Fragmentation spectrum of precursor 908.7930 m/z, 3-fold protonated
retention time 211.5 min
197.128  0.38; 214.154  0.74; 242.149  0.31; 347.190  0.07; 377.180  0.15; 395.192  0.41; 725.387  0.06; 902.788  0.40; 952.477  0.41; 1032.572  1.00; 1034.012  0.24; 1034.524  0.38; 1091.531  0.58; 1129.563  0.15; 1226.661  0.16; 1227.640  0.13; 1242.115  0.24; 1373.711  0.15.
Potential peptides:
1. QLSTLDYSPAFQFGHPLSFQLAEK (good)
Precursor error: -0.9 ppm
Share of listed intensity explained: 72%
Backbone bonds with an ion: 8 of 23
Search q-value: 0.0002
Source protein: Omega-amino acid--pyruvate aminotransferase (PP_0596, Q88Q98)
Taxon: Pseudomonas putida
Residues the ladder does not order: Q1-L2, S3-L5, S8-Q12, G14-H15, P16-L21, A22-K24
Assignments: a2+ (214.154); b2+ (242.149); y3+ (347.190); p-H2O+++ (902.788); y17++ (952.477); y9+ (1032.572); y18++ (1034.012); y19++ (1091.531); y11+ (1226.661); y22++ (1242.115); y12+ (1373.711)

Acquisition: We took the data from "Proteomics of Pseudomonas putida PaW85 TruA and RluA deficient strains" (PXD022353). Sampled organism(s): Pseudomonas putida KT2440. Sample conditions: strain: PaW85 (KT2440 isogenic); material: whole cells; genotype: truA deletion; medium: M9 glucose + casamino acids; time: mid-log phase. Protease used: trypsin. Acquired on LTQ Orbitrap XL.